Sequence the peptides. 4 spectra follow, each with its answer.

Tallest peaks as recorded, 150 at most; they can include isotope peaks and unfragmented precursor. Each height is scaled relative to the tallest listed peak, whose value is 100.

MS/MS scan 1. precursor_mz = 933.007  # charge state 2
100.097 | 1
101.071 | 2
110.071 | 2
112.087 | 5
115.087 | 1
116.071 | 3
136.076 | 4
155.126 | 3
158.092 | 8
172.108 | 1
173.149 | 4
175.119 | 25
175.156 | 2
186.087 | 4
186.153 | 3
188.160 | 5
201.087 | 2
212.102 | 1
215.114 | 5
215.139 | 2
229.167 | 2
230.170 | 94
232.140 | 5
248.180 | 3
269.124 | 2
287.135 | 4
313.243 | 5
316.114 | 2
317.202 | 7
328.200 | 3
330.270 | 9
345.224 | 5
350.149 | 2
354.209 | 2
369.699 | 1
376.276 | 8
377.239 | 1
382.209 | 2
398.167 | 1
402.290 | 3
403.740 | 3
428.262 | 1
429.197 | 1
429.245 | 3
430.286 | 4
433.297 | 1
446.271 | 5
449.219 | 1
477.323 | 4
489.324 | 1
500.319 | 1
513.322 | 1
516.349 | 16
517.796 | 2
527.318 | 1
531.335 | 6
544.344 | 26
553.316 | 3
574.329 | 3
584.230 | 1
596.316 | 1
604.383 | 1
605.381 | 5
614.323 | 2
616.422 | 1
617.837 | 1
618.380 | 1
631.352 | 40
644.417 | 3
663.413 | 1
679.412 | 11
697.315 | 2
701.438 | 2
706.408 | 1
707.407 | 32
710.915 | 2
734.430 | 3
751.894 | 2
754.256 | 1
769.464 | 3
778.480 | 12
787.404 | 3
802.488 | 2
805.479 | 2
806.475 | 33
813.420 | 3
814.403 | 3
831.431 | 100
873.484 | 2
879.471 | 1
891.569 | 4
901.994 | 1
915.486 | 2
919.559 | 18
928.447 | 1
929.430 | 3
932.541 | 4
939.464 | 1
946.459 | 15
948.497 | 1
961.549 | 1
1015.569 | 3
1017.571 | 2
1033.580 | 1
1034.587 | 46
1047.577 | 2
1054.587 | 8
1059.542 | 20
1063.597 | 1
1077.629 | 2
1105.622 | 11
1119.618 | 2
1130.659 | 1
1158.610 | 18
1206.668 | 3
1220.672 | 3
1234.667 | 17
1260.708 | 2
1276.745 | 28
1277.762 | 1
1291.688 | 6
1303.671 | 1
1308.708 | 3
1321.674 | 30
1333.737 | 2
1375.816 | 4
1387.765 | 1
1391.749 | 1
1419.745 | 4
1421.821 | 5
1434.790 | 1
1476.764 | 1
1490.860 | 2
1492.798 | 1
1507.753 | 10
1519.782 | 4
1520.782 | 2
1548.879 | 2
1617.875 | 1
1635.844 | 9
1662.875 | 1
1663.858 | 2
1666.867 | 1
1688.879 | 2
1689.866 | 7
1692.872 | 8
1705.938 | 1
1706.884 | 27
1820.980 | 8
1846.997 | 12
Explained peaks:
y_1 +R	175.12
y_2 +G	232.14
y_3 +L	345.22
y_4 +T	446.27
y_5 +Q	574.33
y_6 +G	631.35
y_8 +AE	831.43
y_9 +D	946.46
y_10 +I	1059.54
y_11 +V	1158.61
y_12 +Y	1321.67
y_13 +W	1507.75
b_2 +K(tmt)W	544.34
b_3 +Y	707.41
b_4 +V	806.48
b_5 +I	919.56
b_6 +D	1034.59
b_7 +A	1105.62
b_7^2	553.32
b_8 +E	1234.67
b_8^2	617.84
b_9 +G	1291.69
b_10 +Q	1419.75
y_1-NH3	158.09
y_2-NH3	215.11
y_3-NH3	328.20
y_4-H2O	428.26
y_4-NH3	429.25
y_6-NH3	614.32
y_8-H2O	813.42
y_8-NH3	814.40
y_9-H2O	928.45
y_9-NH3	929.43
y_12-H2O	1303.67
b_2-NH3	527.32
b_11-H2O^2	751.89
a_1	330.27
a_2	516.35
a_3	679.41
a_4	778.48
a_5	891.57
a_7	1077.63
a_8	1206.67
a_10	1391.75
int. GQ	186.09
int. AE	201.09
int. TL	215.14
int. GQT-H2O	269.12
int. GQT	287.14
int. DAE	316.11
int. WY	350.15
int. IDAE	429.20
int. WYV	449.22
imm Q	101.07
imm R-NH3	112.09
imm Y	136.08
intact tag	230.17
Possible sequences:
1. K(tmt)WYVIDAEGQTLGR, very likely, 85%
2. (tmt)-KWYVIDAEGQTLGR, long shot, 15%
Chemical formula: C82[13C]4H134N21[15N]O24
Bond coverage: 13 of 13
Precursor neutral mass: 1863.999 Da

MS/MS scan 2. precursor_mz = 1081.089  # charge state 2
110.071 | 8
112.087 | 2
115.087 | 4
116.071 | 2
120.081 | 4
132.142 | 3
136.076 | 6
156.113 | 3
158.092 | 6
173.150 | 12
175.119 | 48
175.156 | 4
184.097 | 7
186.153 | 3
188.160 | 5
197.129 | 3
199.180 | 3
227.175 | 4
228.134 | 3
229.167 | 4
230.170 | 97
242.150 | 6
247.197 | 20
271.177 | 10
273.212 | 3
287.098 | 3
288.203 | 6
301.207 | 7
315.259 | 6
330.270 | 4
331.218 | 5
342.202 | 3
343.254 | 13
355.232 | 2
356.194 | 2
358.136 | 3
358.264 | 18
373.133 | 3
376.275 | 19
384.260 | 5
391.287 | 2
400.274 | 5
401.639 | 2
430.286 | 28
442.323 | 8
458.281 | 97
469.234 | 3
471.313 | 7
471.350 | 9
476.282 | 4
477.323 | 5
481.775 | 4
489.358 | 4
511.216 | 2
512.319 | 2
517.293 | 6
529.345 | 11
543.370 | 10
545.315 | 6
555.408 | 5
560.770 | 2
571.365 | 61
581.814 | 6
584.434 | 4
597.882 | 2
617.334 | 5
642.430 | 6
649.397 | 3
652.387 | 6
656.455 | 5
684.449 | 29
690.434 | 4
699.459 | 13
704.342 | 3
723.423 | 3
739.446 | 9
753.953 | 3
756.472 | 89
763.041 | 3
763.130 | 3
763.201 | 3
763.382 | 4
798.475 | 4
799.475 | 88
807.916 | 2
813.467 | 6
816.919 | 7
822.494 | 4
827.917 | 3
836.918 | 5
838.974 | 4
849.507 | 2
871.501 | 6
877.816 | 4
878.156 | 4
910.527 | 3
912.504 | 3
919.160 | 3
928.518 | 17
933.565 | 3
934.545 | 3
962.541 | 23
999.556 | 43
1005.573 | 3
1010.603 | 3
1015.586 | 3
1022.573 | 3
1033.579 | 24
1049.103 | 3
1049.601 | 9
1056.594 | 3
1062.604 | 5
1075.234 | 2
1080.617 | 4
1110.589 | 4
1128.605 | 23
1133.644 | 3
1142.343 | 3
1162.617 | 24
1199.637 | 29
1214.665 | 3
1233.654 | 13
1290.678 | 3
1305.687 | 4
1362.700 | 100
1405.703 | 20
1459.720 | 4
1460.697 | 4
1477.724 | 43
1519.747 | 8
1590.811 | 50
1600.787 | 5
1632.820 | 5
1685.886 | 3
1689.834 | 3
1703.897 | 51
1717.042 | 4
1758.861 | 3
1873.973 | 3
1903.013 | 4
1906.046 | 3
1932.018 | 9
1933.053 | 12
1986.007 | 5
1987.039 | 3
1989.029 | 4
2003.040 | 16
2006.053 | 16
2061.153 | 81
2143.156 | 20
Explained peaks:
y_1 +R	175.12
y_2 +L	288.20
y_5 +GAL	529.35
y_6 +I	642.43
y_7 +N	756.47
y_8 +D	871.50
y_9 +G	928.52
y_10 +A	999.56
y_11 +E	1128.61
y_12 +A	1199.64
y_13 +Y	1362.70
y_14 +D	1477.72
y_15 +L	1590.81
y_16 +L	1703.90
b_1 +(tmt)-K(succ)	458.28
b_2 +L	571.37
b_3 +L	684.45
b_4 +D	799.48
b_5 +Y	962.54
b_6 +A	1033.58
b_7 +E	1162.62
b_8 +A	1233.65
b_8^2	617.33
b_9 +G	1290.68
b_10 +D	1405.70
b_11 +N	1519.75
b_12 +I	1632.82
b_12^2	816.92
b_15 +GAL	1873.97
y_1-NH3	158.09
y_2-NH3	271.18
y_3-NH3	384.26
y_5-NH3	512.32
y_7-NH3	739.45
y_11-H2O	1110.59
y_14-H2O	1459.72
y_14-NH3	1460.70
y_16-H2O	1685.89
b_12-H2O^2	807.92
b_13-NH3^2	836.92
a_1	430.29
a_2	543.37
a_3	656.46
a_5	934.55
int. LL-CO	199.18
int. LL	227.18
int. NI	228.13
int. IGA	242.15
int. GDN	287.10
int. LLD	342.20
int. IGAL	355.23
int. NIGA	356.19
int. AGDN	358.14
int. EAGD	373.13
imm R-NH3	112.09
imm Y	136.08
intact tag	230.17
Possible sequences:
1. (tmt)-K(succ)LLDYAEAGDNIGALLR, very likely, 90%
Chemical formula: C93[13C]4H158N23[15N]O31
Bond coverage: 14 of 16
Precursor neutral mass: 2160.163 Da

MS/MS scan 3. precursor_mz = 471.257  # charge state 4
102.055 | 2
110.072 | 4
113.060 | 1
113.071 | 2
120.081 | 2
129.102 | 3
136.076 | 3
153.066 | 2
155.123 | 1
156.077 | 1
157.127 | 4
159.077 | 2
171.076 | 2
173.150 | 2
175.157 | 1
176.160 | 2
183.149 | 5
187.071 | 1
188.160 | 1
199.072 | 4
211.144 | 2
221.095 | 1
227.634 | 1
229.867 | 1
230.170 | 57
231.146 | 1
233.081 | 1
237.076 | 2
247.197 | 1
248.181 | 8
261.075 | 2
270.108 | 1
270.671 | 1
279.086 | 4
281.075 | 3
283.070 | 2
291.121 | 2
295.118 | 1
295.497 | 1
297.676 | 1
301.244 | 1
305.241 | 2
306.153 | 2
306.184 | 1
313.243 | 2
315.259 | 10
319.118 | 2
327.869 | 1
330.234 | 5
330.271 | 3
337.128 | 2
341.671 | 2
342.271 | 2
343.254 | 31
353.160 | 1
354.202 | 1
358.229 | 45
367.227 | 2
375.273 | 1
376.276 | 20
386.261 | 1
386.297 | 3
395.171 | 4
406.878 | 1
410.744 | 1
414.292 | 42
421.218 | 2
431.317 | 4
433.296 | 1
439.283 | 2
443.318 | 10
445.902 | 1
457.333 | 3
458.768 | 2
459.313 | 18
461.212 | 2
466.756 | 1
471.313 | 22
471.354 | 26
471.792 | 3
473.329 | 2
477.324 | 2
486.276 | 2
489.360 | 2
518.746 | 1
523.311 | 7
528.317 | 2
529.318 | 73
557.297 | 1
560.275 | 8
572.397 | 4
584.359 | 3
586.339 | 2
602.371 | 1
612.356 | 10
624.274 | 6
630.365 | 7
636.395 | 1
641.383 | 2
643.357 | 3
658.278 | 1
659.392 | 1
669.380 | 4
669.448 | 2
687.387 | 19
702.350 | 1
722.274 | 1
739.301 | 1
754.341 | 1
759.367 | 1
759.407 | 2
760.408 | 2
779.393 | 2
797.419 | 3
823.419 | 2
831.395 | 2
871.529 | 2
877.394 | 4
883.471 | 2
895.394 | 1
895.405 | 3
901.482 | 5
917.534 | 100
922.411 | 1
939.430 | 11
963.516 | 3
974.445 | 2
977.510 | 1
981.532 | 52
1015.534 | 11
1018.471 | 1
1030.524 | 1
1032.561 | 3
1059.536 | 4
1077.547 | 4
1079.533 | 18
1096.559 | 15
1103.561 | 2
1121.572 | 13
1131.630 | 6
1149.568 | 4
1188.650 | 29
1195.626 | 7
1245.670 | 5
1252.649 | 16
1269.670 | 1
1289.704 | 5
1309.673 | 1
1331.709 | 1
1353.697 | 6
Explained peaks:
y_1 +K(tmt)	376.28
y_2 +M(ox)	523.31
y_3 +L	636.40
y_4^2 +P	367.23
y_7 +D(ca)PL	1096.56
y_8 +V	1195.63
y_9 +G	1252.65
y_10 +T	1353.70
b_1 +(tmt)-I	343.25
b_2 +A	414.29
b_3 +D	529.32
b_4 +T	630.37
b_5 +G	687.39
b_7 +VD(ca)	939.43
b_9 +PL	1149.57
y_2-CH4SO	459.31
y_3-CH4SO	572.40
y_4-CH4SO	669.45
y_7-CH4SO	1032.56
y_7-NH3	1079.53
y_8-CH4SO	1131.63
y_9-CH4SO	1188.65
y_10-CH4SO	1289.70
b_4-H2O	612.36
b_5-H2O	669.38
b_8-H2O	1018.47
a_1	315.26
a_2	386.30
a_4	602.37
a_5	659.39
a_9	1121.57
parent-H2O^4	466.76
intact tag	230.17
Possible sequences:
1. (tmt)-IADTGVDPLPLM(ox)K(tmt) plus a calcium ion in place of two protons (+37.947 Da), site not determined, very likely, 90%
Precursor neutral mass: 1880.999 Da

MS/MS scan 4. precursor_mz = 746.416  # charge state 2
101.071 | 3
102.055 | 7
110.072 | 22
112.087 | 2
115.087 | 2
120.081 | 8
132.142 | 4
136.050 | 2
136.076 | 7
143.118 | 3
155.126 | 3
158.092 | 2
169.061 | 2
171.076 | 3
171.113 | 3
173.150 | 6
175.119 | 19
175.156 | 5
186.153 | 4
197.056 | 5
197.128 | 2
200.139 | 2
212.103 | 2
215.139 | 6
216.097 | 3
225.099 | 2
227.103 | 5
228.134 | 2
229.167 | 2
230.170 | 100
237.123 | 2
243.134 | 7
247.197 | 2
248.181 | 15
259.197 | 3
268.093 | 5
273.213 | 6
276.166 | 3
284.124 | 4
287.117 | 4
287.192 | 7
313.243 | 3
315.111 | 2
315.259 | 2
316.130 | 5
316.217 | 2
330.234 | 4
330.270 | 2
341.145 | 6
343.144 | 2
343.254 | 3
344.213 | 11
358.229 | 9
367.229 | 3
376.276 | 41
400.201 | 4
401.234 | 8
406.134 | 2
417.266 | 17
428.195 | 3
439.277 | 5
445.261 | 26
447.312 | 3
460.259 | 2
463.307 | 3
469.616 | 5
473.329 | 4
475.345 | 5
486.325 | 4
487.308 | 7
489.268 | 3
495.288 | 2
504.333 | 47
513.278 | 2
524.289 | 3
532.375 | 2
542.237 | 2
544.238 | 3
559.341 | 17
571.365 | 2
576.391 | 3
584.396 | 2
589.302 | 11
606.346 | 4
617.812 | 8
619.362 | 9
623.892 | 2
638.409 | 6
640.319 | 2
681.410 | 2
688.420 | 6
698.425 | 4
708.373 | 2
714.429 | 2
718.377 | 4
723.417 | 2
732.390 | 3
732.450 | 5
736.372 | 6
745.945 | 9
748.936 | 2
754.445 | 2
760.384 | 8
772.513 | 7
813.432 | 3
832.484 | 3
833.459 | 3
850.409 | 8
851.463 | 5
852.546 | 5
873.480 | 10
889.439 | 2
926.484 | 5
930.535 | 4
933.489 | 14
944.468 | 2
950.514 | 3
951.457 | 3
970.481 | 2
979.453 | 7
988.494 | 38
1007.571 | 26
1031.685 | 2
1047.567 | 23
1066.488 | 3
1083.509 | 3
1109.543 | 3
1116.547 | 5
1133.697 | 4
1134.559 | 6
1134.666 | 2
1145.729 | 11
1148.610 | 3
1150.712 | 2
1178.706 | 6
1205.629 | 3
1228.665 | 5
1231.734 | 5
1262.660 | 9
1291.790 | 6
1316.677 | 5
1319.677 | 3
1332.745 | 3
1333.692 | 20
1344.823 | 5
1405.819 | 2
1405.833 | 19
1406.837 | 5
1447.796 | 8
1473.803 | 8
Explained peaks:
y_1 +K(tmt)	376.28
y_2 +Q	504.33
y_3 +D	619.36
y_4 +L	732.45
y_5 +W(diox)	950.51
y_6 +P	1047.57
y_6^2	524.29
y_7 +T	1148.61
y_8 +G	1205.63
b_1 +(tmt)-G	287.19
b_2 +G	344.21
b_3 +T	445.26
b_5 +PW(diox)	760.38
b_7 +LD	988.49
b_8 +Q	1116.55
y_2-H2O	486.33
y_2-NH3	487.31
y_4-H2O	714.43
y_5-NH3	933.49
b_7-H2O	970.48
a_1	259.20
a_2	316.22
a_3	417.27
a_5	732.39
int. PW(diox)LD	544.24
imm Q	101.07
intact tag	230.17
Possible sequences:
1. (tmt)-GGTPW(diox)LDQK(tmt), very likely, 90%
Chemical formula: C61[13C]8H108N14[15N]2O20
Bond coverage: 8 of 8
Precursor neutral mass: 1490.817 Da

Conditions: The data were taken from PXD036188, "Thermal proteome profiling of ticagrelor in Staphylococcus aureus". The analysed material came from Staphylococcus aureus. Peptides were produced with trypsin as the protease. These spectra were measured on Q Exactive.